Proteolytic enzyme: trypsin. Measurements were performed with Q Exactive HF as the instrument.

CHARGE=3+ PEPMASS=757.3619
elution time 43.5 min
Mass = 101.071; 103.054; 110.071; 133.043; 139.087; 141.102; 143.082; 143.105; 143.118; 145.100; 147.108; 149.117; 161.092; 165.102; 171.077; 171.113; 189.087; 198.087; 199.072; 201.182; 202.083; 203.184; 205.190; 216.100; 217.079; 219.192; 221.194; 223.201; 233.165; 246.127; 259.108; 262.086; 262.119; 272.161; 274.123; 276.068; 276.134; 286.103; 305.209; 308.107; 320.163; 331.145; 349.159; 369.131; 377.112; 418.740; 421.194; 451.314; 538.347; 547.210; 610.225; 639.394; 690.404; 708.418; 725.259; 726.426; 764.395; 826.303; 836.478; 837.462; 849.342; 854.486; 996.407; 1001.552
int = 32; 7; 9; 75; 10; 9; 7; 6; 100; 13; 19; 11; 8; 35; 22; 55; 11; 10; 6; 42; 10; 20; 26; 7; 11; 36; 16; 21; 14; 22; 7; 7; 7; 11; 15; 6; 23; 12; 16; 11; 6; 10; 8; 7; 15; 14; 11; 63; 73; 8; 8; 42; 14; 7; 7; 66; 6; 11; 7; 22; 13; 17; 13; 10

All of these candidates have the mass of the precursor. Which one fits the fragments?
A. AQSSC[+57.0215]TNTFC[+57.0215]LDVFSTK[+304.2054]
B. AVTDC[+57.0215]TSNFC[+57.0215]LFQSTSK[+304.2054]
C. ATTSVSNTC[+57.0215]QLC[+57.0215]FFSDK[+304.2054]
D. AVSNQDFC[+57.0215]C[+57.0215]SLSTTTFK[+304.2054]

Option B, AVTDC[+57.0215]TSNFC[+57.0215]LFQSTSK[+304.2054]. Matched ions (b and y): 2 for A, 11 for B, 1 for C and 2 for D.

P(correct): 99%
Annotated peaks: {"451.314": "y1", "538.347": "y2", "639.394": "y3", "726.426": "y4", "854.486": "y5", "1001.552": "y6", "171.113": "b2", "272.161": "b3", "547.210": "b5", "849.342": "b8", "996.407": "b9", "708.418": "y4-H2O", "836.478": "y5-H2O", "837.462": "y5-NH3", "418.740": "y5-H2O++", "143.118": "a2", "161.092": "internal TS-CO", "171.077": "internal TS-H2O", "189.087": "internal TS", "199.072": "internal TD-H2O", "202.083": "internal SN", "217.079": "internal TD", "246.127": "internal C[+57.0215]L-CO", "262.086": "internal C[+57.0215]T", "262.119": "internal NF", "274.123": "internal C[+57.0215]L", "276.134": "internal FQ", "308.107": "internal FC[+57.0215]", "377.112": "internal TDC[+57.0215]", "101.071": "imm(Q)", "133.043": "imm(C(cam))", "305.209": "intact tag"}